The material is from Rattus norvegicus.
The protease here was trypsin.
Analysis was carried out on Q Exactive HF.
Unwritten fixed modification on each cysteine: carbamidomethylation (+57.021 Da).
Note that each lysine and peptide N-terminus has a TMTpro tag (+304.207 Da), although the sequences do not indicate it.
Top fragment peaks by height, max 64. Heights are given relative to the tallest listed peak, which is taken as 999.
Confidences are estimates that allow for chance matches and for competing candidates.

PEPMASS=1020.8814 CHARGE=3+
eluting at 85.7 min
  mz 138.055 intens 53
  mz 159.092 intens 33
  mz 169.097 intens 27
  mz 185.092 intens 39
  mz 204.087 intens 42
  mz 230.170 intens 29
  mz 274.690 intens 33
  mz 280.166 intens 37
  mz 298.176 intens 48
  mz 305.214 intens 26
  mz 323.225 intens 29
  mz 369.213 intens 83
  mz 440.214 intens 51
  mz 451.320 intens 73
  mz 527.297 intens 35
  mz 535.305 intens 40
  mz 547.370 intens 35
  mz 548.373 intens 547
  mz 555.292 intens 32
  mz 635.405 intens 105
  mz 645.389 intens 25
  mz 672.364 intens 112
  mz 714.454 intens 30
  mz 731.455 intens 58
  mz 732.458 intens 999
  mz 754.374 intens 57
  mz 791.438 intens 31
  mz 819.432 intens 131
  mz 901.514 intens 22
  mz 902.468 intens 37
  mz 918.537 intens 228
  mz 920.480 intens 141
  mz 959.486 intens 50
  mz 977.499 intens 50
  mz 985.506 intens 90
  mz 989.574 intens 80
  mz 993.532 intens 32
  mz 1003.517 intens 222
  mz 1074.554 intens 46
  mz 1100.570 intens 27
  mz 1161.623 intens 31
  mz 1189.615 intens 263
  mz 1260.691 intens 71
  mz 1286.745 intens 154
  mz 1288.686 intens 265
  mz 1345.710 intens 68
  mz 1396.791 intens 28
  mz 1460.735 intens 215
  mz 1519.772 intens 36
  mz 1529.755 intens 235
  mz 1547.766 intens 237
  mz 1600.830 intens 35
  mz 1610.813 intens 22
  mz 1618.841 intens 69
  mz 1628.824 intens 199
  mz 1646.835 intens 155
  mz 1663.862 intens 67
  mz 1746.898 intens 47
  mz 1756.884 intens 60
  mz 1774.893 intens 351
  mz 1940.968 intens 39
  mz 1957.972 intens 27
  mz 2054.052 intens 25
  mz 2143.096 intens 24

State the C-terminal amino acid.
It is lysine (K).

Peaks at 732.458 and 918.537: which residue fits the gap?
Between the peaks lies a gap of 186.079, matching tryptophan (W), for which the residue mass is 186.079.

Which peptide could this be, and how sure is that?
TEHFTTPAVGDSVQPSLAWPSPK, confident

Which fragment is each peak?
159.09 (imm. W) | 169.10 (int PA) | 185.09 (int PS) | 274.69 (y2²⁺) | 280.17 (int PSL-H2O) | 298.18 (int PSL) | 305.21 (cleaved tag) | 369.21 (int TPAV) | 440.21 (int PAVGD) | 451.32 (y1) | 535.31 (b2) | 548.37 (y2) | 555.29 (int PSLAW) | 635.41 (y3) | 672.36 (b3) | 714.45 (y4-H2O) | 732.46 (y4) | 791.44 (a4) | 819.43 (b4) | 901.51 (y5-NH3) | 902.47 (b5-H2O) | 918.54 (y5) | 920.48 (b5) | 989.57 (y6) | 1003.52 (b6-H2O) | 1100.57 (b7-H2O) | 1161.62 (a8) | 1189.62 (b8) | 1260.69 (a9) | 1286.75 (y9) | 1288.69 (b9) | 1345.71 (b10) | 1396.79 (y10-H2O) | 1460.74 (b11) | 1519.77 (a12) | 1529.76 (b12-H2O) | 1547.77 (b12) | 1618.84 (a13) | 1628.82 (b13-H2O) | 1646.84 (b13) | 1746.90 (a14) | 1756.88 (b14-H2O) | 1774.89 (b14) | 1940.97 (b16-H2O) | 2054.05 (b17-H2O) | 2143.10 (b18)

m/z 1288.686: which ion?
The ion at m/z 1288.686 is b9, corresponding to the first 9 residues (TEHFTTPAV), charge 1+.

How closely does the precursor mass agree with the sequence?
Expected m/z 1020.8811; deviation +0.3 ppm.

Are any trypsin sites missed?
No missed sites.

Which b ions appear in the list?
b2, b3, b4, b5, b8, b9, b10, b11, b12, b13, b14 and b18.